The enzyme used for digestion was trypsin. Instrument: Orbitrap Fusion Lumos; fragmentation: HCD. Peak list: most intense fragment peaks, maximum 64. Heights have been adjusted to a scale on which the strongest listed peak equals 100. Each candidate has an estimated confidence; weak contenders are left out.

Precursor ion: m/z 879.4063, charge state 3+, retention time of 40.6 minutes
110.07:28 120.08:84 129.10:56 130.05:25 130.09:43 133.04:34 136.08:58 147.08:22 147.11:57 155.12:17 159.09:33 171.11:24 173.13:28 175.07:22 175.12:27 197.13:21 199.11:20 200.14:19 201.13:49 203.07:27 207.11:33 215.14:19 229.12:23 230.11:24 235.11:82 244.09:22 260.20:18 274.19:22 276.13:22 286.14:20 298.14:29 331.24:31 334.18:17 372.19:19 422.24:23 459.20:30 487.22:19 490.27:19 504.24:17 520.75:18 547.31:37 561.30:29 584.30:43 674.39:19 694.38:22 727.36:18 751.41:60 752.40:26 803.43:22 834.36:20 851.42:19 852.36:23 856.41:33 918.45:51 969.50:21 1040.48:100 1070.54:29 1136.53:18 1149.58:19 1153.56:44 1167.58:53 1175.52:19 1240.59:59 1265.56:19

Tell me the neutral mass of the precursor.
2635.197 Da, where the mass equals 3 times (m/z − 1.00728).

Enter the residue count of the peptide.
Its length is 23 residues.

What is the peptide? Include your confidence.
#1 QFLDC(cam)STTQSDLSLC(cam)EGFSEALK (99%)

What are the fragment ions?
imm(F) (120.08); y1-H2O (129.10); y1-NH3 (130.09); imm(C(cam)) (133.04); y1 (147.11); y2 (260.20); b2 (276.13); y3 (331.24); b3-NH3 (372.19); b4-NH3 (487.22); b4 (504.24); y5 (547.31); y6 (694.38); y7 (751.41); b7 (852.36); y9 (1040.48); y10-NH3 (1136.53); y10 (1153.56); y11 (1240.59)

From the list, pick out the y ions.
y1, y2, y3, y5, y6, y7, y9, y10 and y11.

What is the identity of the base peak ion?
The signal at m/z 1040.48 is annotated y9: the last 9 residues (CEGFSEALK), charge 1+.

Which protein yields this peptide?
Coiled-coil-helix-coiled-coil-helix domain-containing protein 10, mitochondrial (CHCHD10, Q8WYQ3), residues 108 to 130.